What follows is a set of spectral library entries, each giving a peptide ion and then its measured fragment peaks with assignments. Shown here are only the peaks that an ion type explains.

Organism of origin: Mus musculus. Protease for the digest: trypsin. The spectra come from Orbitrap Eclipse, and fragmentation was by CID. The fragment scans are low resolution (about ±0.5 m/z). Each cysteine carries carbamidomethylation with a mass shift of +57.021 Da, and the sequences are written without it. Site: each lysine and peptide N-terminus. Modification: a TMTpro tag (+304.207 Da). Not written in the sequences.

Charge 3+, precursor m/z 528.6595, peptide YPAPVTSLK
377.04 56 y4^2
451.33 744 y1
452.44 185 y1 isotope
467.67 136 b6^2
474.90 69 y6^2
502.04 429 b7-H2O^2
511.15 236 b7^2
558.62 999 b8-H2O^2 or y8^2
564.51 159 y2
565.60 71 y2 isotope
567.67 482 b8^2
832.40 37 b5
Confidence: 99%

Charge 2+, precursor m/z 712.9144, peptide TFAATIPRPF
406.30 150 b1
516.28 275 y4
581.88 999 b8^2
624.37 170 b3
629.49 169 y5
703.85 349 parent-H2O^2
778.35 240 b5-H2O
796.48 241 b5
872.47 165 y8
891.59 233 b6-H2O
909.48 394 b6
1019.56 251 y9
Confidence: 99%